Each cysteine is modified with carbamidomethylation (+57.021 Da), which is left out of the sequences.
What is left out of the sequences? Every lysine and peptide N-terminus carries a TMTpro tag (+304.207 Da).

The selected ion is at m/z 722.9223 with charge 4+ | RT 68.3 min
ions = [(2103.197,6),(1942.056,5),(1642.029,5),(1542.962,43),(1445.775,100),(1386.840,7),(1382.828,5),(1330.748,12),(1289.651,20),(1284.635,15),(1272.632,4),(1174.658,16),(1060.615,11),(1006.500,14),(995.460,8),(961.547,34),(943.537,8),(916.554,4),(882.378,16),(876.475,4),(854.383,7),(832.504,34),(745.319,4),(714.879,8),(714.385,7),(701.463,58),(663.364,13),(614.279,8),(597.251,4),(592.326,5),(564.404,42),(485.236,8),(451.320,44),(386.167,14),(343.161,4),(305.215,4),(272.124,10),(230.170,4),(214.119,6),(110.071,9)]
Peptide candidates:
1) SEAALDDLQVPPKPPDRK	90%
Molecular formula: C110[13C]21H217N27[15N]6O38 | Calculated monoisotopic mass: 2887.6589 Da | Precursor error: +0.4 ppm | Backbone bonds with an ion: 7 of 17
Assignments:
ion	m/z
internal EAA	272.12
whole tag	305.22
y1	451.32
b3	592.33
b4	663.36
y5	916.55
b7	1006.50
y8	1542.96
y9	1642.03

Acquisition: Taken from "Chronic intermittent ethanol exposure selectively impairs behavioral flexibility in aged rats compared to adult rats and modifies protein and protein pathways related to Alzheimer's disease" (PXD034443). Source species: Rattus norvegicus. Conditions of this sample: material: hippocampus; time: young adult (8 weeks old at start); tmt mix: ethanol gavage and water gavage rats; fraction: 1. The proteins were cleaved with trypsin. Analysis was carried out on Q Exactive HF.